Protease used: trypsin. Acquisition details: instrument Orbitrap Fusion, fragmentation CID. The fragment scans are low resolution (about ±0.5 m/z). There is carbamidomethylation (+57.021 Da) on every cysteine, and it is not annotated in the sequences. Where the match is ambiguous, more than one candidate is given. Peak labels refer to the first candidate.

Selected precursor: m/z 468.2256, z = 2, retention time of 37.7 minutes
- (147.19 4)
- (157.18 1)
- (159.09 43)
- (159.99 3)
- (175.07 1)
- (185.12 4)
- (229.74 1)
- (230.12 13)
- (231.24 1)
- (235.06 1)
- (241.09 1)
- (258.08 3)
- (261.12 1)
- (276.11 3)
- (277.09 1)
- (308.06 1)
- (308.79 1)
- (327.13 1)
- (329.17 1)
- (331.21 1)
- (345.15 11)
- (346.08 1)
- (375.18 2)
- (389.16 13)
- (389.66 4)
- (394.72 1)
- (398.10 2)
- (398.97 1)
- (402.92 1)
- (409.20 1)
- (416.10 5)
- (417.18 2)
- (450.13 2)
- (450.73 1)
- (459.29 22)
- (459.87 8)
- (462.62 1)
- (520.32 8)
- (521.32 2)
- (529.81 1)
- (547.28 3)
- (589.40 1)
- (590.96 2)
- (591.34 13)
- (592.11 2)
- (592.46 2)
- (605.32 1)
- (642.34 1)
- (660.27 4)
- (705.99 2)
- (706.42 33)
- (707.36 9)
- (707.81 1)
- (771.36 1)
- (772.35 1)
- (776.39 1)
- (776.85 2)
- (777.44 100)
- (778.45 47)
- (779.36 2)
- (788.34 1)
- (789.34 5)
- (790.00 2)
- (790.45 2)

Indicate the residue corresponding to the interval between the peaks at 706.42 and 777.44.
Difference 71.02, in line with alanine (A) (residue mass 71.04).

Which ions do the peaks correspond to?
mz,ion
147.19,y1
159.09,b2
230.12,b3
258.08,y2-H2O
276.11,y2
345.15,b4
389.16,y3
416.10,b5
417.18,b5 iso1
459.29,precursor-H2O^2
520.32,y4
521.32,y4 iso1
547.28,b6
591.34,y5
660.27,b7
706.42,y6
707.36,y6 iso1
777.44,y7
778.45,y7 iso1
789.34,b8

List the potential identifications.
SAADAMLEK
Confidence: high, 99%

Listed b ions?
b2, b3, b4, b5, b6, b7 and b8.